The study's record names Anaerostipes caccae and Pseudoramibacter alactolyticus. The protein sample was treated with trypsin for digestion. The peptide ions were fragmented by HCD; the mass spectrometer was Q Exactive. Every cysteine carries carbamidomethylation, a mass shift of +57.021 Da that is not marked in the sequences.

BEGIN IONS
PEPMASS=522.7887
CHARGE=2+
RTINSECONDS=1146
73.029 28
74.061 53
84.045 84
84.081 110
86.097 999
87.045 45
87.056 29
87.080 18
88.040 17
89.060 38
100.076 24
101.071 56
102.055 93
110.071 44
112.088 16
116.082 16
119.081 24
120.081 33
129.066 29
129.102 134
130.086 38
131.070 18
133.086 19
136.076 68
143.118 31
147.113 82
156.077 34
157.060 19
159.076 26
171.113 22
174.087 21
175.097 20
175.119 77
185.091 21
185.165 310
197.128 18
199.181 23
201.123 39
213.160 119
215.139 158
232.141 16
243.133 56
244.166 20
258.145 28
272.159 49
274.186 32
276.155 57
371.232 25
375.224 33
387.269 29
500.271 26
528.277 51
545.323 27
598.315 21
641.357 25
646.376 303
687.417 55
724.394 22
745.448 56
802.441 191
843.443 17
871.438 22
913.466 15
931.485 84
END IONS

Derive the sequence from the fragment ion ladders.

The 2+ precursor at m/z 522.7887 corresponds to a neutral mass of 1043.563 Da.

With water plus a proton (19.018) as the starting point, the y ladder from the C-terminus reads:
y1 175.119: +156.101 = R
y2 274.186: +99.067 = V
y3 387.269: +113.083 = L/I
y ion 687.417: +300.148 = residues left unassigned
y ion 802.441: +115.024 = D
y ion 931.485: +129.044 = E
The last y ion falls 113.09 short of MH+, which corresponds to L/I

Partial sequence: LED[gap 300.148]LVR. Read L as L or I.

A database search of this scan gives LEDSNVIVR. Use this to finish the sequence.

- SNV: calculated 300.143, observed 300.148
Calculated mass 1043.561 Da; observed 1043.563 Da.

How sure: confident
Labelled peaks: 175.119 = y1+ +R | 274.186 = y2+ +V | 387.269 = y3+ +I | 687.417 = y6+ +SNV | 802.441 = y7+ +D | 931.485 = y8+ +E | 243.133 = b2+ +LE | 913.466 = y8-H2O+ | 215.139 = a2+ | 84.045 = immonium E-H2O | 86.097 = immonium L/I | 87.056 = immonium N | 88.040 = immonium D | 102.055 = immonium E | 112.088 = immonium R-NH3